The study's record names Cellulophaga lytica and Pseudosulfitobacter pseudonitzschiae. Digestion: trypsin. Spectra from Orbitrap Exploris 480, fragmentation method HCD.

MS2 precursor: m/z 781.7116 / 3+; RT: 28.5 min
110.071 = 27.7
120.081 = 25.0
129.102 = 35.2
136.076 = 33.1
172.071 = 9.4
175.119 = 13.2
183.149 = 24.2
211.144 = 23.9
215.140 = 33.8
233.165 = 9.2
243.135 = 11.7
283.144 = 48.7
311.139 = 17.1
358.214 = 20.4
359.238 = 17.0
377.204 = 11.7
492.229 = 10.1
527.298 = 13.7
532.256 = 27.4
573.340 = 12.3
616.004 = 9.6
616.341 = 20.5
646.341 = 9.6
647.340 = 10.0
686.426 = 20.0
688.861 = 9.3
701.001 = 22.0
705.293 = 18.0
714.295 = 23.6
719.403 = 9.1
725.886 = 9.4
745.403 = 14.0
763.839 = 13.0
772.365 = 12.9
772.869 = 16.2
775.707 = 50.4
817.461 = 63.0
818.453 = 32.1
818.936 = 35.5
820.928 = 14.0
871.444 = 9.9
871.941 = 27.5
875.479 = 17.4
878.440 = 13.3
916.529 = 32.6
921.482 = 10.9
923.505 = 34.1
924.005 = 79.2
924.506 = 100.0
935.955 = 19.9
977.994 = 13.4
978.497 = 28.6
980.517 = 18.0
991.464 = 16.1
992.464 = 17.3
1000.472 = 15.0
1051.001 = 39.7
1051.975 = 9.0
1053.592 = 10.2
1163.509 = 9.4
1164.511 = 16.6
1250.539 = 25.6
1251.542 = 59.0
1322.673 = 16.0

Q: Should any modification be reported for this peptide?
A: No modification to report.

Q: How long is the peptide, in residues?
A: 20 residues long.

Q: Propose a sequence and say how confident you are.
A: ELTEDDKENSEHVMLVDLAR, probability 99%

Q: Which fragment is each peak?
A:
| m/z | ion |
|---|---|
| 817.461 | y7 |
| 775.707 | precursor-H2O+++ |
| 1051.001 | y18++ |
| 215.140 | a2 |
| 916.529 | y8 |
| 110.071 | imm H |
| 714.295 | b12++ |
| 701.001 | y18+++ |
| 686.426 | y6 |
| 935.955 | y16++ |
| 705.293 | b12-H2O++ |
| 359.238 | y3 |
| 991.464 | y17-H2O++ |
| 1000.472 | y17++ |
| 820.928 | y14++ |
| 527.298 | y9++ |
| 878.440 | y15++ |
| 175.119 | y1 |
| 763.839 | b13++ |
| 573.340 | y5 |
| 243.135 | b2 |
| 1053.592 | y9 |